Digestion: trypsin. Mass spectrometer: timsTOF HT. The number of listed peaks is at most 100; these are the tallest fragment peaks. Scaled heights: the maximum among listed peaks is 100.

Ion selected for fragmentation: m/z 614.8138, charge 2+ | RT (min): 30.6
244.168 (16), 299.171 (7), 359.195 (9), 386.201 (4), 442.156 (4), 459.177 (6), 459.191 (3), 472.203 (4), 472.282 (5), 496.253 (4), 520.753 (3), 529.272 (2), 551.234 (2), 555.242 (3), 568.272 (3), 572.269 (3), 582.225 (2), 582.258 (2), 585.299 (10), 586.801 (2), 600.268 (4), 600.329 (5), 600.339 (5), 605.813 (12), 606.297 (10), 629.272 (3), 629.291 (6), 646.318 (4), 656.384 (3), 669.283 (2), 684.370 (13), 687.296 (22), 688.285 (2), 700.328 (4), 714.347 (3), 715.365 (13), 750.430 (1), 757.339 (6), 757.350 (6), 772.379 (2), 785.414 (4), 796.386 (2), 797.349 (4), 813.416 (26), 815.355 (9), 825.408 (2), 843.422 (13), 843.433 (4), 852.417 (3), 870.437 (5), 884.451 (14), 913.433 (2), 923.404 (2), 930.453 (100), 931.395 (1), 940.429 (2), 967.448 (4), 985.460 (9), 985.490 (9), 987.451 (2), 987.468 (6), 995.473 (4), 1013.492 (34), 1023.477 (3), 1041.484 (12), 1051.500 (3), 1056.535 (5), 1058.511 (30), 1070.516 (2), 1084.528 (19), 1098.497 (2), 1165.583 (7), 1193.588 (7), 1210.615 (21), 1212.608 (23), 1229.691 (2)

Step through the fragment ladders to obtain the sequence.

Precursor at m/z 614.8138 and 2+, hence neutral mass 1227.613 Da.

Start at 19.018 (water plus a proton) and follow the y series from the C-terminus:
y2 244.168: +225.150 = maybe K + P; order not shown
y3 359.195: +115.027 = D
y4 472.282: +113.087 = L/I
y5 600.339: +128.057 = Q
y6 715.365: +115.026 = D
y7 843.422: +128.057 = Q
y8 930.453: +87.031 = S
y9 1058.511: +128.058 = Q
Between the last y ion and the whole peptide (MH+): 170.11 = L/I with the terminal +57.02

b series, N-terminal residue first, counted from a proton (1.007):
b(n) 299.171: +298.164 = a stretch of undetermined residues
b(n) 386.201: +87.030 = S
b(n) 629.291: +243.090 = maybe D + Q, or E + N, or G + W; order not shown
b(n) 757.350: +128.059 = Q
b(n) 870.437: +113.087 = L/I
b(n) 985.460: +115.023 = D
MH+ - H2O - last b ion: 225.15 = maybe K + P; order not shown

So far the sequence reads (cam)-LQSQDQLD<gap 225.150>, with masses in place of the unread parts. Mass does not tell L from I, so L stands for either.

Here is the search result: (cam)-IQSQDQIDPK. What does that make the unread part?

225.150 = PK (calculated 225.148)
The whole peptide comes to 1227.610 Da, against 1227.613 measured.

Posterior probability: 0.85
Identified fragments:
244.168: y2
299.171: b2
359.195: y3
386.201: b3
472.203: internal DQID
472.282: y4
496.253: b4-H2O
520.753: y9-H2O++
600.339: y5
605.813: prec-H2O++
606.297: prec-NH3++
629.291: b5
715.365: y6
757.350: b6
825.408: y7-H2O
843.422: y7
852.417: b7-H2O
870.437: b7
913.433: y8-NH3
930.453: y8
967.448: b8-H2O
985.460: b8
1041.484: y9-NH3
1058.511: y9